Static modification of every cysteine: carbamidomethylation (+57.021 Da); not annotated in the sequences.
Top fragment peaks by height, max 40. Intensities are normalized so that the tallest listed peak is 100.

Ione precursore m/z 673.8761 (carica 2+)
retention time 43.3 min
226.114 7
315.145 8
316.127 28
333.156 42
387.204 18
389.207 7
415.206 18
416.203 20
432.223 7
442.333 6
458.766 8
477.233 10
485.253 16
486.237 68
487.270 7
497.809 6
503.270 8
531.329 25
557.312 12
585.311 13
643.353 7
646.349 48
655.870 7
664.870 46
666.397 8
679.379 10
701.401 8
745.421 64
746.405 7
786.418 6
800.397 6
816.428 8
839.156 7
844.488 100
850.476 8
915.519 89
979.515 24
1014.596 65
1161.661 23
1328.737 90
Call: QGFVAVVDALTAR (confidence 0.99)
Molecular formula: C60H99N17O18; Theoretical neutral mass: 1345.7354 Da; Explained intensity: 71%; Protein match: Alpha/beta hydrolase family protein (CCNA_03841, A0A0H3CCM8); Position in protein: 117-129; Organism: Caulobacter vibrioides; Order taken from the database: Q1-G2, A9-R13
Marked peaks:
844.488 y8
915.519 y9
486.237 b5-17
1014.596 y10
745.421 y7
646.349 y6
664.870 precursor-18^2
333.156 b3
316.127 b3-17
531.329 y5
1161.661 y11
415.206 b4-17
485.253 b5-18
585.311 b6-17
315.145 b3-18
503.270 b5
816.428 b8
701.401 b7
432.223 b4

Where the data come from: The sample analysed here came from Caulobacter vibrioides NA1000. Sample details: strain: NA1000; material: whole cells. The peptides come from proteins digested with trypsin. Mass spectrometer used: timsTOF Pro.